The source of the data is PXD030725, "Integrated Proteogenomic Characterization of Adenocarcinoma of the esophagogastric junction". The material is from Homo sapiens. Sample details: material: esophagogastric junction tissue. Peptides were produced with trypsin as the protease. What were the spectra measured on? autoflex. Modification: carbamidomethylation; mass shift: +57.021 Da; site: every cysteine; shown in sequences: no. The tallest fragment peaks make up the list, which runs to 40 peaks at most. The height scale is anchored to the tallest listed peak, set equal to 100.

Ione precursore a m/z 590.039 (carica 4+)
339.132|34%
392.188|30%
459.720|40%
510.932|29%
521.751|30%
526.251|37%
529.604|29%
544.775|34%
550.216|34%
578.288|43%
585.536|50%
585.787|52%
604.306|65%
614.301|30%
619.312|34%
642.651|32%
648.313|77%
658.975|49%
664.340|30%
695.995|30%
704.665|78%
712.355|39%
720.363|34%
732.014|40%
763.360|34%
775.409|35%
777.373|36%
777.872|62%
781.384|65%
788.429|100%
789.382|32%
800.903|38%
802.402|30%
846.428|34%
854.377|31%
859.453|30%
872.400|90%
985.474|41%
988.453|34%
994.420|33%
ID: HSNLSEIHVAFHLCVDDHVK
Certainty: 90%
Also possible: -
PTMs: only the fixed ones | Molecular formula: C103H157N31O31S | Calculated monoisotopic mass: 2356.1382 Da | Matched intensity: 40% | Bond coverage: 8 of 19 | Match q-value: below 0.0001 | Protein's organism: Homo sapiens | Order not shown by the fragments: H1-I7, V9-A10, F11-H12, V15-D17, V19-K20
What each peak is:
339.132|34% ?
392.188|30% ?
459.720|40% b8++
510.932|29% ?
521.751|30% ?
526.251|37% y13+++
529.604|29% ?
544.775|34% b10++
550.216|34% ?
578.288|43% ?
585.536|50% parent-H2O++++
585.787|52% parent-NH3++++
604.306|65% ?
614.301|30% ?
619.312|34% ?
642.651|32% ?
648.313|77% ?
658.975|49% b17+++
664.340|30% ?
695.995|30% ?
704.665|78% b18+++
712.355|39% y6
720.363|34% y12++
732.014|40% ?
763.360|34% b7-H2O
775.409|35% ?
777.373|36% ?
777.872|62% ?
781.384|65% b7
788.429|100% ?
789.382|32% ?
800.903|38% ?
802.402|30% ?
846.428|34% ?
854.377|31% y7-H2O
859.453|30% ?
872.400|90% y7
985.474|41% y8
988.453|34% ?
994.420|33% ?